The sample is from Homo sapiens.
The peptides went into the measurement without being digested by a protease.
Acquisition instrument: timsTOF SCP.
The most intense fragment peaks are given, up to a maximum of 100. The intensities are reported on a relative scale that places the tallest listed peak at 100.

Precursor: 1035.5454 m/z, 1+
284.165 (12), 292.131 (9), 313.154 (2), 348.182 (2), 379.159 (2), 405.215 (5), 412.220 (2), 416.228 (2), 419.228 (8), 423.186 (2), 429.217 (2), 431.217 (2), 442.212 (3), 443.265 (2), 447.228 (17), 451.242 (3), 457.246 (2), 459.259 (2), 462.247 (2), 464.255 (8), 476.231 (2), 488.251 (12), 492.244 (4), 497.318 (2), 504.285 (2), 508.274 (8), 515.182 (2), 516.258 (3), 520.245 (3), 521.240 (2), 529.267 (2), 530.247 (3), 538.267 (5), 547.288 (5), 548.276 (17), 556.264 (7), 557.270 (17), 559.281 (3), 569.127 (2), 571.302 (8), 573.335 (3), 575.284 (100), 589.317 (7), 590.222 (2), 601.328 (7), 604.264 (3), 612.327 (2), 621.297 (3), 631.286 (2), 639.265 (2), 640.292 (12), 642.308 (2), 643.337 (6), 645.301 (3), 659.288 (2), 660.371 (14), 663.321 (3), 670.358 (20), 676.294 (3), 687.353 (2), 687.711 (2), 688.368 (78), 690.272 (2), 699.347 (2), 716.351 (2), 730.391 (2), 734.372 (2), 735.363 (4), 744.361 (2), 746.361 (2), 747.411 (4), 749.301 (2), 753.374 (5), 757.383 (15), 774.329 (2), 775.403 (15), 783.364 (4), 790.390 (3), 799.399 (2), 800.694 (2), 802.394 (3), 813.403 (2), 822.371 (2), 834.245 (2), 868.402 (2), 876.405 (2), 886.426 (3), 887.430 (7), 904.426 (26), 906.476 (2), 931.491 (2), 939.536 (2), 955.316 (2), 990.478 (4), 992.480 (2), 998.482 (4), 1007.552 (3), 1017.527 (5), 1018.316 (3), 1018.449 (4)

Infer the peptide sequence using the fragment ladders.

The precursor m/z of 1035.5454 at charge 1+ translates to a neutral mass of 1034.538 Da.

For the b series, read from the N-terminus and start from a proton (1.007):
b(n) 284.165: +283.158 = an open gap
b(n) 447.228: +163.063 = Y
b(n) 575.284: +128.056 = Q
b(n) 688.368: +113.084 = L/I
b(n) 775.403: +87.035 = S
b(n) 904.426: +129.023 = E
From the final b ion to the full peptide (MH+, water subtracted): 113.11 = L/I

So far the sequence reads [283.158 Da]YQLSEL, with masses in place of the unread parts. L stands for leucine or isoleucine, which have the same mass.

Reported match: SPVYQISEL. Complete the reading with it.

The gap of 283.158 is SPV, calculated 283.153.
The whole peptide comes to 1034.528 Da, against 1034.538 measured.

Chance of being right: 0.99
Explained peaks:
m/z 284.17: b_3+
m/z 292.13: int YQ
m/z 348.18: y_3+
m/z 405.22: int YQI
m/z 419.23: a_4+
m/z 429.22: b_4-H2O+
m/z 443.27: y_4-H2O+
m/z 447.23: b_4+
m/z 488.25: int PVYQ
m/z 492.24: int YQIS
m/z 504.29: int VYQI
m/z 547.29: a_5+
m/z 557.27: b_5-H2O+
m/z 571.30: y_5-H2O+
m/z 575.28: b_5+
m/z 589.32: y_5+
m/z 601.33: int PVYQI
m/z 660.37: a_6+
m/z 670.36: b_6-H2O+
m/z 688.37: b_6+
m/z 734.37: y_6-H2O+
m/z 735.36: y_6-NH3+
m/z 747.41: a_7+
m/z 757.38: b_7-H2O+
m/z 775.40: b_7+
m/z 886.43: b_8-H2O+
m/z 887.43: b_8-NH3+
m/z 904.43: b_8+
m/z 931.49: y_8-NH3+
m/z 1017.53: precursor-H2O+